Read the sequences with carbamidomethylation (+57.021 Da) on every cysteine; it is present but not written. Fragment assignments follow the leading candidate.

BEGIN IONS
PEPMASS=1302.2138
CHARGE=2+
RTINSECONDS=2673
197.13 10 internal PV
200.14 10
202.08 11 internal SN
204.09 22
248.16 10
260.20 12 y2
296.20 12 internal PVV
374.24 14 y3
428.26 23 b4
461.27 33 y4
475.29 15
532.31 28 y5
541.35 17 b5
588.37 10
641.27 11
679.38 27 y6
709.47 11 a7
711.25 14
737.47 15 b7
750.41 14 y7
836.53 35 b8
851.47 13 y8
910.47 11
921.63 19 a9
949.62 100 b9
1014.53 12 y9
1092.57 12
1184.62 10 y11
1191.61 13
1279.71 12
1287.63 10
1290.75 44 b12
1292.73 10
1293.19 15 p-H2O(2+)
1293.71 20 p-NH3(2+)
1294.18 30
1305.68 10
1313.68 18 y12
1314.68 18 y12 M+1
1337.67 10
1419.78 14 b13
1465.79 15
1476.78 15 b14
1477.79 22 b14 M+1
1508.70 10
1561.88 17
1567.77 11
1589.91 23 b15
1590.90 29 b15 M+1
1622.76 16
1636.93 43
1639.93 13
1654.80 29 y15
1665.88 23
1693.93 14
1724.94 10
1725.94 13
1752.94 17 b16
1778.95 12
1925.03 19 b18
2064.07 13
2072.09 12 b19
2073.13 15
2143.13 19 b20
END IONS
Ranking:
1) ASLRIPVVLPEDEGIYTAFASNIK (confident, 99%)
PTMs: none
Elemental formula: C119H191N29O36
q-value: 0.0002
Neutral mass: 2602.413 Da
Order taken from the database: A1-R4, P6-V7, P10-D12, I23-K24

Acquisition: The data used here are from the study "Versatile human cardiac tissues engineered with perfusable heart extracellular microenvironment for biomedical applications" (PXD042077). Sampled organism(s): Sus scrofa domesticus. The sample: material: decellularized heart extracellular matrix hydrogel. Cleaved with trypsin. MS2 spectra: HCD, acquired on Q Exactive HF.